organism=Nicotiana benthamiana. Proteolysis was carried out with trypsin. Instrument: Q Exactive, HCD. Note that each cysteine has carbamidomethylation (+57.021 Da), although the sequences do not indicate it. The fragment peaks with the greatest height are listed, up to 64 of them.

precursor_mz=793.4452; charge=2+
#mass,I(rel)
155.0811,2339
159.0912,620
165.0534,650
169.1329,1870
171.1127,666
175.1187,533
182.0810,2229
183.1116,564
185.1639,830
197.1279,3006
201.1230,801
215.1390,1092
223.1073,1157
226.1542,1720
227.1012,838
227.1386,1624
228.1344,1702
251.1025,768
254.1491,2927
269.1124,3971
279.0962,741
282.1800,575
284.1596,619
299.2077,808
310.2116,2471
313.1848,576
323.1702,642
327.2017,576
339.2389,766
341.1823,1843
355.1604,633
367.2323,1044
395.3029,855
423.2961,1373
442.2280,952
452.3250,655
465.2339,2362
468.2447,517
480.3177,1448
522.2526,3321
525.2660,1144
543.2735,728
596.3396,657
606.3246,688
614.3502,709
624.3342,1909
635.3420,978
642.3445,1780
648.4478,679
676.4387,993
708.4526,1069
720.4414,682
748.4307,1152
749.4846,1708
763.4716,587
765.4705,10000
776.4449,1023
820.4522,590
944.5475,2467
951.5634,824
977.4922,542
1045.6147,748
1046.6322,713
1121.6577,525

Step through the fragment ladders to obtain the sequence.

For precursor m/z 793.4452 and charge 2+: neutral mass 1584.876 Da.

y series (read from the C-terminus; start 19.018, water plus a proton):
y1 182.0810: +163.0632 = Y
y2 269.1124: +87.0314 = S
y4 465.2339: +196.1215 = a gap (could be P + V, in either order)
y5 522.2526: +57.0187 = G
y6 635.3420: +113.0894 = L/I
y7 748.4307: +113.0887 = L/I
y9 944.5475: +196.1168 = a gap (could be P + V, in either order)
Subtracting the last y ion from MH+: 641.34 = a gap (residues unknown)

b series read N-terminus first; origin at a proton (1.007):
b2 171.1127: +170.1054 = a gap (could be A + V, or G + L/I, in either order)
b3 228.1344: +57.0217 = G
b4 327.2017: +99.0673 = V
b5 442.2280: +115.0263 = D
b6 543.2735: +101.0455 = T
b7 642.3445: +99.0710 = V
b? 951.5634: +309.2189 = a gap (residues unknown)
b? 1121.6577: +170.0943 = a gap (could be A + V, or G + L/I, in either order)

These singly charged ions give only part of the sequence: <gap 170.1054>GVDTV<gap 196.1168>LLG<gap 196.1215>SY. Any L could be I.

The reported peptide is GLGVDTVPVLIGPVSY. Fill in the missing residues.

170.1054: GL, 170.106 by calculation
196.1168: PV, 196.121 by calculation
196.1215: PV, 196.121 by calculation
Calculated mass 1584.876 Da; observed 1584.876 Da.

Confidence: 0.99
Labelled peaks: b2 171.1127, y1 182.0810, b3 228.1344, y2-H2O 251.1025, GPV internal 254.1491, y2 269.1124, PVS internal 284.1596, a4 299.2077, PVL internal 310.2116, b4 327.2017, GPVS internal 341.1823, IGPV internal 367.2323, PVLI internal 423.2961, b5 442.2280, y4 465.2339, PVLIG internal 480.3177, y5 522.2526, b6-H2O 525.2660, b6 543.2735, a7 614.3502, b7-H2O 624.3342, y6 635.3420, b7 642.3445, y7 748.4307, b9-H2O 820.4522, y9 944.5475, b10 951.5634, b11-H2O 1046.6322, b12 1121.6577